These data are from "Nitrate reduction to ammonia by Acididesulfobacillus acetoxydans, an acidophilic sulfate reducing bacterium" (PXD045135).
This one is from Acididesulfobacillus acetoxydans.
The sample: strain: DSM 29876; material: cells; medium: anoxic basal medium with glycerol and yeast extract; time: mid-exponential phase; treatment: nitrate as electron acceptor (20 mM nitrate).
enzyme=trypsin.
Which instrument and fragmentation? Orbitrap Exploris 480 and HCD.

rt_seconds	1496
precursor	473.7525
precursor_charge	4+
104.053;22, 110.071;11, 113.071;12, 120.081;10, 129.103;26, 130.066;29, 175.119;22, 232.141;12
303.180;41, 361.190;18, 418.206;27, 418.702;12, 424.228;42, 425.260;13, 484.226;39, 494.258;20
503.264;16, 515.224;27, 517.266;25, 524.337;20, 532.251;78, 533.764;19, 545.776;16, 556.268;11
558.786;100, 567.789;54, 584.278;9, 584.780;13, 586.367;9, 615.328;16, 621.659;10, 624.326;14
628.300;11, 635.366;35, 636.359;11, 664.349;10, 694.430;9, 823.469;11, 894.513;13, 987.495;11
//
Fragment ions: 175.12: y1, 232.14: y2, 303.18: y3, 418.21: y4, 532.25: y5, 635.37: b5, 424.23: b7²⁺, 517.27: b8²⁺, 567.79: b9²⁺, 624.33: b10²⁺, 515.22: y5-NH3, 628.30: y6-NH3, 558.79: b9-H2O²⁺, 615.33: b10-H2O²⁺, 110.07: imm H
Peptide: IRVEHPDWTLINDAGR, near certain, 99%
PTMs: none | Monoisotopic mass: 1890.9700 Da | Mass error: +5.7 ppm | Matched intensity: 57% | Cleavages seen: 10 of 15 | Source protein: Carbamate kinase (DEACI_0288, A0A8S0XD03) | Position in protein: 144-159 | Species: Acididesulfobacillus acetoxydans